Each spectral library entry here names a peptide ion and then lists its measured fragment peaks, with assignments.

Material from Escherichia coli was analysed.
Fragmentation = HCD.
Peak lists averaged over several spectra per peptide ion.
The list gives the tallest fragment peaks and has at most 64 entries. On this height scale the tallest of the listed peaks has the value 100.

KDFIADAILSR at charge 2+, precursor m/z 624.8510
129.102 = 100.0
745.420 = 74.4 y7
120.081 = 74.2 F immonium
136.076 = 72.3
217.137 = 50.2
175.119 = 42.9 y1
559.355 = 39.9 y5
1120.600 = 37.7 y10
1005.575 = 34.8 y9
110.072 = 34.1
244.129 = 32.4 b2
169.134 = 31.4
249.160 = 28.8
858.508 = 28.0 y8
674.384 = 26.1 y6
226.118 = 25.6 b2-18
213.160 = 24.7
157.134 = 23.1
185.165 = 22.5
173.129 = 22.1
207.113 = 20.3
101.071 = 20.3
171.113 = 19.3
227.102 = 19.0 b2-17
147.113 = 18.6
391.198 = 17.6 b3
166.086 = 17.4
793.383 = 16.8
350.135 = 16.2
104.053 = 15.8
233.165 = 15.5
201.123 = 15.1
1004.489 = 15.0
476.288 = 14.2 a4
215.139 = 14.1
648.298 = 13.9
235.107 = 13.4
101.108 = 13.0 a1
186.123 = 12.7
891.406 = 12.4
87.100 = 12.3
548.265 = 11.9
197.128 = 11.8
801.344 = 11.5
892.425 = 11.5
646.316 = 11.3
102.055 = 11.2
1135.525 = 10.8
761.383 = 10.7 b7
261.158 = 10.4
187.108 = 10.2
130.086 = 9.8
462.224 = 9.4
373.187 = 9.3 b3-18
87.056 = 8.9
143.118 = 8.9
209.091 = 8.9
531.291 = 8.8
171.149 = 8.8
504.282 = 8.5 b4
229.118 = 8.0
374.171 = 7.9 b3-17
186.088 = 7.8
776.376 = 7.8
Confidence in the match: secure